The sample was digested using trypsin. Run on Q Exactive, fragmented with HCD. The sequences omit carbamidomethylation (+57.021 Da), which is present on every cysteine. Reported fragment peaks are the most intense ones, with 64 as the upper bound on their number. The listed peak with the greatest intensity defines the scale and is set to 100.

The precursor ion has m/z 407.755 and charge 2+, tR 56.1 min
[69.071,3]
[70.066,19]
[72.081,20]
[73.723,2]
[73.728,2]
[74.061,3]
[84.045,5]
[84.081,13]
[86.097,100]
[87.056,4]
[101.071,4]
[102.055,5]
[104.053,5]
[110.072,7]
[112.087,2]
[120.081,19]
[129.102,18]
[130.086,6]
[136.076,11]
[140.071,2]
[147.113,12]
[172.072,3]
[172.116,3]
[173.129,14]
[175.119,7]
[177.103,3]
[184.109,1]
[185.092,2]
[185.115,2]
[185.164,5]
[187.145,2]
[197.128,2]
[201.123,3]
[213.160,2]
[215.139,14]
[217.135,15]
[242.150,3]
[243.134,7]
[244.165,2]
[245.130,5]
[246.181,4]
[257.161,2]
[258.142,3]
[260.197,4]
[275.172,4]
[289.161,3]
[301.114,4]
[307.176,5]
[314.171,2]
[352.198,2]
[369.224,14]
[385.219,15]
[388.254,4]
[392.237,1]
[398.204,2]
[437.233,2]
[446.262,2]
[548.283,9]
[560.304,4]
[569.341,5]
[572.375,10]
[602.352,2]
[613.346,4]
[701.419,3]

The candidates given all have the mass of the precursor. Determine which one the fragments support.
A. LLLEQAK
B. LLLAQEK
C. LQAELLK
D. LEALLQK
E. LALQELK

LEALLQK, labeled D. Matched b and y ion counts: 2 for A, 2 for B, 4 for C, 7 for D and 3 for E.

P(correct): 99%
Peak assignments:
84.045  E-H2O immonium
84.081  K-NH3 immonium
86.097  L/I immonium
101.071  Q immonium
102.055  E immonium
129.102  y1-H2O
130.086  y1-NH3
147.113  y1
215.139  a2
243.134  b2
257.161  y2-H2O
258.142  y2-NH3
275.172  y2
314.171  b3
388.254  y3
572.375  y5
701.419  y6